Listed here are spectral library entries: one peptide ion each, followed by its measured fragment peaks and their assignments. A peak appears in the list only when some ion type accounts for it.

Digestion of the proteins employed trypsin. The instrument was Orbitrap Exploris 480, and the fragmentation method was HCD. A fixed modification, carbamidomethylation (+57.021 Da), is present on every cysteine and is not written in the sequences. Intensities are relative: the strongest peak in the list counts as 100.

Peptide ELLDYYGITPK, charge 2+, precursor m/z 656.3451
129.102  25 "y1-H2O", 130.086  15 "y1-NH3", 136.076  34 "Imm-Y", 147.113  33 "y1", 215.139  100 "a2", 225.123  12 "b2-H2O", 226.155  8 "y2-H2O", 243.134  36 "b2"
244.166  50 "y2", 338.208  10 "b3-H2O", 345.214  30 "y3", 412.220  5 "y7-H2O^2", 453.233  12 "b4-H2O", 499.182  11 "int(DYYG)", 515.320  19 "y5", 678.384  24 "y6"
841.446  17 "y7", 956.471  34 "y8", 1069.555  20 "y9"
Estimated probability: 99%

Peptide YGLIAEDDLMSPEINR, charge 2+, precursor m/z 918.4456
136.076  13 "Imm-Y", 143.117  2 "int(GL-CO)", 157.134  4 "int(IA-CO)", 171.112  2 "int(GL)", 175.119  13 "y1", 185.128  6 "int(IA)", 193.097  3 "a2", 199.180  11 "int(LI-CO)"
201.087  5 "int(AE)", 221.092  48 "b2", 227.102  3 "int(PE)", 227.175  3 "int(LI)", 272.135  4 "y2-NH3", 284.197  9 "int(GLI)", 306.181  3 "a3", 314.171  2 "int(IAE)"
334.176  71 "b3", 355.234  7 "int(GLIA)", 360.102  2 "int(EDD)", 402.244  13 "y3", 419.266  15 "a4", 431.141  3 "int(AEDD)", 447.261  7 "b4", 531.285  3 "y4"
611.314  7 "y5-NH3", 628.341  42 "y5", 698.347  4 "y6-NH3", 715.374  54 "y6", 846.413  44 "y7", 859.376  2 "b8-H2O", 877.387  4 "b8", 959.497  31 "y8"
1057.504  2 "y9-NH3", 1074.525  28 "y9", 1171.535  2 "y10-H2O", 1172.523  2 "y10-NH3", 1189.553  42 "y10", 1300.585  6 "y11-H2O", 1318.594  52 "y11", 1372.608  5 "y12-NH3"
1389.633  100 "y12", 1502.720  17 "y13"
Estimated probability: 99%

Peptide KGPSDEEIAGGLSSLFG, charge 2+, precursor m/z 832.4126
120.081  54 "Imm-F", 143.118  8 "int(GL-CO)", 171.113  5 "int(GL)", 173.129  5 "int(LS-CO)", 183.113  5 "int(LS-H2O)", 186.089  3 "int(AGG)", 201.123  7 "int(LS)", 223.108  38 "y2"
228.135  3 "int(GGL)", 233.165  7 "int(LF-CO)", 261.160  5 "int(LF)", 270.145  9 "int(LSS-H2O)", 288.156  4 "int(LSS)", 299.172  4 "int(IAGG)", 336.194  3 "y3", 428.706  3 "b8^2"
455.226  3 "b9-H2O^2", 464.223  9 "b9^2", 485.233  3 "b5", 492.735  15 "b10^2", 512.245  4 "b11-H2O^2", 521.246  23 "b11^2", 577.782  6 "b12^2", 612.294  7 "b13-H2O^2"
614.277  3 "b6", 621.307  5 "b13^2", 655.821  4 "b14-H2O^2", 725.314  3 "b7-H2O", 743.319  13 "b7", 828.411  4 "a8", 838.386  5 "b8-H2O", 856.402  22 "b8"
909.430  5 "b9-H2O", 927.442  33 "b9", 984.464  14 "b10", 1041.484  100 "b11", 1126.570  5 "a12", 1154.569  16 "b12", 1223.602  5 "b13-H2O", 1241.596  7 "b13"
1310.621  32 "b14-H2O", 1328.639  14 "b14", 1423.711  4 "b15-H2O", 1441.721  11 "b15"
Estimated probability: 99%

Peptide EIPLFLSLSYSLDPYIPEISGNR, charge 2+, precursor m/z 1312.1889
120.081  4 "Imm-F", 175.119  5 "y1", 183.149  10 "int(IP-CO)", 211.144  16 "int(IP)", 215.139  5 "a2", 227.102  4 "int(PE)", 243.133  4 "b2", 322.175  3 "b3-H2O"
340.186  5 "b3", 346.181  3 "y3", 358.212  24 "int(PLF)", 433.214  10 "y4", 435.261  4 "b4-H2O", 453.270  3 "b4", 471.296  13 "int(IPLF)", 546.298  7 "y5"
558.329  7 "int(PLFLS)", 572.347  2 "a5", 582.328  6 "b5-H2O", 600.338  11 "b5", 671.415  3 "int(PLFLSL)", 695.415  3 "b6-H2O", 713.424  6 "b6", 755.365  5 "y7-NH3"
772.394  80 "y7", 782.444  5 "b7-H2O", 800.454  7 "b7", 885.479  8 "y8", 895.531  2 "b8-H2O", 913.541  3 "b8", 1000.580  5 "b9", 1128.576  4 "y10-NH3"
1145.594  100 "y10", 1260.621  16 "y11", 1373.705  7 "y12", 1460.738  18 "y13", 1623.804  11 "y14", 1710.843  17 "y15", 1823.922  5 "y16", 1910.947  9 "y17"
2024.037  3 "y18", 2025.036  4 "y18 isotope"
Estimated probability: 99%